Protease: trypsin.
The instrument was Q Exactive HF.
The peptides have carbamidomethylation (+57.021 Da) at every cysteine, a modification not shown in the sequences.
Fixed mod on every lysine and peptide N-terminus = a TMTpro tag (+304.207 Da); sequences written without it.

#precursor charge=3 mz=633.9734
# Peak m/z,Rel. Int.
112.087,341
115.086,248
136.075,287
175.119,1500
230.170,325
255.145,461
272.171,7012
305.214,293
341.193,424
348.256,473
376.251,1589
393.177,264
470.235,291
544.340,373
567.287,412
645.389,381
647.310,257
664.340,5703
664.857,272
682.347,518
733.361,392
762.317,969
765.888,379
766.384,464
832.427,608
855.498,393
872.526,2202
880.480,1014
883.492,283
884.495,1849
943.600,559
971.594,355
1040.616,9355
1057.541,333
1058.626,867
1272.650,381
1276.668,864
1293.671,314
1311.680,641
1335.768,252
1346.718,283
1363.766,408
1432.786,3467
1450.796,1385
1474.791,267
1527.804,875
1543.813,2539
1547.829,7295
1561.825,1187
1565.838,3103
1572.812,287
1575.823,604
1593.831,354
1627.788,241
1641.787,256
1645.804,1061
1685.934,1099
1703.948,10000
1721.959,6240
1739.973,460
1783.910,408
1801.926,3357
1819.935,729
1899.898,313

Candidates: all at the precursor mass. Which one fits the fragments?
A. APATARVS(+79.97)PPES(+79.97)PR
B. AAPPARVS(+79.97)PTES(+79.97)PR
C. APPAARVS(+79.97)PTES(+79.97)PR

It is A, APATARVS(+79.97)PPES(+79.97)PR.

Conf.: firm
Marked peaks: 112.087 [immonium R-NH3] | 175.119 [y1] | 255.145 [y2-NH3] | 272.171 [y2] | 305.214 [whole tag] | 341.193 [y3-H3PO4] | 348.256 [a1] | 376.251 [b1] | 470.235 [y4-H3PO4] | 544.340 [b3] | 567.287 [y5-H3PO4] | 645.389 [b4] | 664.340 [y6-H3PO4] | 762.317 [y6] | 765.888 [b12-H3PO4^2+] | 766.384 [b12-H3PO4^2+ 13C] | 855.498 [b6-NH3] | 872.526 [b6] | 943.600 [a7] | 971.594 [b7] | 1040.616 [b8-H3PO4] | 1363.766 [b11-H3PO4] | 1899.898 [precursor]